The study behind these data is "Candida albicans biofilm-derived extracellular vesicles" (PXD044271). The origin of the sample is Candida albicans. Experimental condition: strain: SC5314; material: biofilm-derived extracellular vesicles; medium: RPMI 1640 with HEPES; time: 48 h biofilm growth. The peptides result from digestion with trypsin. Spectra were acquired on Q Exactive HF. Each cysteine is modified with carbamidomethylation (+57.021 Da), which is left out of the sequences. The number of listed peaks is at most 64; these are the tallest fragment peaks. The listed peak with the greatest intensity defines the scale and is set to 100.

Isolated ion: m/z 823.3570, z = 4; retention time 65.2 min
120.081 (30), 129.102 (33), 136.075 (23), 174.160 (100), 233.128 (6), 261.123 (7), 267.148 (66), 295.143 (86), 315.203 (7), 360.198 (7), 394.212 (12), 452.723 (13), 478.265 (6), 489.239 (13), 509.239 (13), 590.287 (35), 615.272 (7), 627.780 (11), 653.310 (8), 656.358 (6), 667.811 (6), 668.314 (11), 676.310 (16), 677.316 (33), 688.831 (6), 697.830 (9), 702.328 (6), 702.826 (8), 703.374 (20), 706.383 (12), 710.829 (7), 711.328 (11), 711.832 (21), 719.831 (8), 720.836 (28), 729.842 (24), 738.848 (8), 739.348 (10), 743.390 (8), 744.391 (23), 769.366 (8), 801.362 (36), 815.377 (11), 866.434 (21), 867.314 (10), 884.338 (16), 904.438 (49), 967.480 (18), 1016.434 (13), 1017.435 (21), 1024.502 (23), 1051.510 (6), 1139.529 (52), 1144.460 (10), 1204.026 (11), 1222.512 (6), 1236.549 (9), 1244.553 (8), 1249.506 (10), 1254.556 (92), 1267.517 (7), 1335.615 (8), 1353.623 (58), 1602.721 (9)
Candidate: YEGAYDNAPYIGSCQPM(ox)LDISQWSDEHK 0.90
Elemental formula: C143H204N36O50S2
Mass error: +0.6 ppm
Matched intensity: 20%
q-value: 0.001
Species: Candida albicans
Observed mass: 3289.399 Da
Explained peaks:
120.081 30 none
129.102 33 y1-H2O
136.075 23 immonium Y
174.160 100 none
233.128 6 none
261.123 7 none
267.148 66 y2-NH3
295.143 86 none
315.203 7 none
360.198 7 none
394.212 12 none
452.723 13 none
478.265 6 none
489.239 13 none
509.239 13 none
590.287 35 none
615.272 7 y5
627.780 11 none
653.310 8 none
656.358 6 none
667.811 6 none
668.314 11 none
676.310 16 none
677.316 33 none
688.831 6 none
697.830 9 none
702.328 6 none
702.826 8 none
703.374 20 none
706.383 12 none
710.829 7 none
711.328 11 none
711.832 21 none
719.831 8 none
720.836 28 none
729.842 24 none
738.848 8 none
739.348 10 none
743.390 8 none
744.391 23 none
769.366 8 none
801.362 36 y6
815.377 11 none
866.434 21 none
867.314 10 b8-NH3
884.338 16 b8
904.438 49 none
967.480 18 none
1016.434 13 y8
1017.435 21 y17++
1024.502 23 none
1051.510 6 none
1139.529 52 none
1144.460 10 b10
1204.026 11 y20++
1222.512 6 none
1236.549 9 none
1244.553 8 y10
1249.506 10 none
1254.556 92 none
1267.517 7 none
1335.615 8 none
1353.623 58 none
1602.721 9 none